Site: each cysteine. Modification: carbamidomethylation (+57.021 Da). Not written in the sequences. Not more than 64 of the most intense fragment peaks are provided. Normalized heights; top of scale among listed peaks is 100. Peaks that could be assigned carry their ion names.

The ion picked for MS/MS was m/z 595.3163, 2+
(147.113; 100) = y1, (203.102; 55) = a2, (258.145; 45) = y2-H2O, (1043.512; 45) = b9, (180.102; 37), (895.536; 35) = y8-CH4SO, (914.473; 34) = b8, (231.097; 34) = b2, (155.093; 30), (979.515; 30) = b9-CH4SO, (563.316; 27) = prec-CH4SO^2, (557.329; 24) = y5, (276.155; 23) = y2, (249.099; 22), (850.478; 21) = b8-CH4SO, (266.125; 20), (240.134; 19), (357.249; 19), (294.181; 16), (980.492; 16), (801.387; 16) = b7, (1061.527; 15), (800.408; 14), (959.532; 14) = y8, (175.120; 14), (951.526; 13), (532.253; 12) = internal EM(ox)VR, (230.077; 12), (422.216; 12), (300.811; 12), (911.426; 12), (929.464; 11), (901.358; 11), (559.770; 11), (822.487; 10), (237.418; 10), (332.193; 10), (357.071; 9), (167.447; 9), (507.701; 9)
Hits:
#1 TEM(ox)VRPALEK (confident, 98%)
Modified residues: oxidation on M3 | Bond coverage: 5 of 9

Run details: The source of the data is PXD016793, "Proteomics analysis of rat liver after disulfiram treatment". Sample species: Rattus norvegicus. Recorded for this sample: strain: Sprague-Dawley; material: liver; treatment: disulfiram; dose: 100 mg/kg body weight; medium: standard diet; time: 12 weeks. The protease here was trypsin. Spectra were acquired by HCD fragmentation; the instrument was Q Exactive.